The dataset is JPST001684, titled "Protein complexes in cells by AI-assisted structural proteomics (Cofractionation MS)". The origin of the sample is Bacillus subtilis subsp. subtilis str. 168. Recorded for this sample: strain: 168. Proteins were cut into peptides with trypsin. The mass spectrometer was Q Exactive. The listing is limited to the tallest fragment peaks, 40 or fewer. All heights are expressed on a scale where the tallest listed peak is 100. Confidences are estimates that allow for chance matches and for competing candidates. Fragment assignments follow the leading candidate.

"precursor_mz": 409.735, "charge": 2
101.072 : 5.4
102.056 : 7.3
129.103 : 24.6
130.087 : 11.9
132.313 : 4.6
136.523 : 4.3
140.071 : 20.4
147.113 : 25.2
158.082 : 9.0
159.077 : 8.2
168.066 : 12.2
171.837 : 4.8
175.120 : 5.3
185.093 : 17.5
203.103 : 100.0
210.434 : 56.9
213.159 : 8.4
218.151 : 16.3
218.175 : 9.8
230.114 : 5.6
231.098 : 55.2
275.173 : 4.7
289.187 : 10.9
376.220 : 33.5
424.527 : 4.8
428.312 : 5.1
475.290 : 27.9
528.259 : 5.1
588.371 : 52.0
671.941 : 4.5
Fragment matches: 102.06 = E immonium, 129.10 = y1-H2O+, 130.09 = y1-NH3+, 147.11 = y1+, 159.08 = internal-SA, 203.10 = a2+, 213.16 = internal-IV, 218.15 = y2+, 230.11 = internal-SAA, 231.10 = b2+, 289.19 = y3+, 376.22 = y4+, 475.29 = y5+, 588.37 = y6+
Putative peptide: TEIVSAAK
Match confidence: 99%
Also possible: -
Modified residues: none | Calculated mass: 817.4545 Da | Taxon: Bacillus subtilis